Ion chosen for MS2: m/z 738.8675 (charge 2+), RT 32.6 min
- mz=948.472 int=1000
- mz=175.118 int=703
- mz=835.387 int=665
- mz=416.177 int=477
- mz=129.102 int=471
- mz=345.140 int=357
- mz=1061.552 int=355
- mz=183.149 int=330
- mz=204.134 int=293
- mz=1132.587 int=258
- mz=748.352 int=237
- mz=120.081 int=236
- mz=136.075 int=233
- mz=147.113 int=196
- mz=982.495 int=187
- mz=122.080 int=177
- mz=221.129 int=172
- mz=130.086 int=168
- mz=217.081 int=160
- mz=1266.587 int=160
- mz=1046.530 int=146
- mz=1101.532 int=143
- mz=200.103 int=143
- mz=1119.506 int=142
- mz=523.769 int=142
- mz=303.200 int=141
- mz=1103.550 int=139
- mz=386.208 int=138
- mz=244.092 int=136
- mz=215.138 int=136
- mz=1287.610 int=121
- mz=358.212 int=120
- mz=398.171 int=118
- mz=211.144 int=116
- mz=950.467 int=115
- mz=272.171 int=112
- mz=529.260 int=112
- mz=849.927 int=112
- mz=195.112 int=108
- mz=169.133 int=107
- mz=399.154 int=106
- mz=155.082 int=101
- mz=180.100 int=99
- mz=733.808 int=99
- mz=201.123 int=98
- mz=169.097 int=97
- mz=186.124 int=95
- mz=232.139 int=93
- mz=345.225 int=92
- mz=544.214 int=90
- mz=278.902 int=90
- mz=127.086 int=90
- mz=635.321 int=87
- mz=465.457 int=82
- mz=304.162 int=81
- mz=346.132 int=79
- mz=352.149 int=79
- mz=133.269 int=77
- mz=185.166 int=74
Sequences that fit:
1. TDQAILSNSSDLGR, 99%
Formula: C59H101N19O25
Monoisotopic mass: 1475.7216 Da
Share of listed intensity explained: 46%
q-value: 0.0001
Order not shown by the fragments: T1-D2, N8-D11
Peaks accounted for: 175.118 = y1, 200.103 = internal QA, 201.123 = internal LS, 217.081 = b2, 232.139 = y2, 244.092 = internal DQ, 345.140 = b3, 345.225 = y3, 398.171 = b4-H2O, 399.154 = b4-NH3, 416.177 = b4, 529.260 = b5, 748.352 = y7, 835.387 = y8, 948.472 = y9, 1061.552 = y10, 1132.587 = y11

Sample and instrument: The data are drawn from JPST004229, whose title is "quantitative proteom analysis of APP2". This one is from Arabidopsis thaliana. enzyme=trypsin. The instrument in this experiment was Orbitrap Exploris 480; ions were fragmented by HCD.